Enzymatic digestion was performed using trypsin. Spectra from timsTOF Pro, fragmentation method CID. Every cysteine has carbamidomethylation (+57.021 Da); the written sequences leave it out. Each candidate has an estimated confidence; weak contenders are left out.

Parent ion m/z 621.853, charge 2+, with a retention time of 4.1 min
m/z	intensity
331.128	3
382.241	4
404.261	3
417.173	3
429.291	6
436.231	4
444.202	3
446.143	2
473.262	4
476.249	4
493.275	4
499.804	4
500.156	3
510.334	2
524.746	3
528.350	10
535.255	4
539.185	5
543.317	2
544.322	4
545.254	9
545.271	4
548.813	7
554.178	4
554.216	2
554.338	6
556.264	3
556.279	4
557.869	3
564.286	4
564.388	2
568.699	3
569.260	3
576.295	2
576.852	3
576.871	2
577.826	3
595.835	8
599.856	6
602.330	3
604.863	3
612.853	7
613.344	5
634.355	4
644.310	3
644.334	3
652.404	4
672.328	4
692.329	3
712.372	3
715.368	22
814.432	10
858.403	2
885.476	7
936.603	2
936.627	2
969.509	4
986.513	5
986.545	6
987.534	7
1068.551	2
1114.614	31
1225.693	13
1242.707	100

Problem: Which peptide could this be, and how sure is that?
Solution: KKTAVAVTHCK
How sure: 99%
Not ruled out: nothing close

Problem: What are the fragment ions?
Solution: 429.291 b4; 444.202 y3; 510.334 b5-H2O; 528.350 b5; 545.254 y4; 548.813 b10++; 612.853 precursor-H2O++; 613.344 precursor-NH3++; 644.310 y5; 715.368 y6; 814.432 y7; 885.476 y8; 986.513 y9; 1114.614 y10; 1242.707 precursor

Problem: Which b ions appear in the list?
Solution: b4, b5 and b10.

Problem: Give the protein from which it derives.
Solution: Small ribosomal subunit protein uS9z (RPS16A, Q9SK22), residues 16 to 26; the same sequence is also encoded elsewhere (other genes: 3).

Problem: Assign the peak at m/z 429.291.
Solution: Ion: b4. m/z: 429.291. Corresponds to the first 4 residues (KKTA), charge 1+.

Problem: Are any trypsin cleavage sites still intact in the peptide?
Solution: 2 found, after K1 and K2.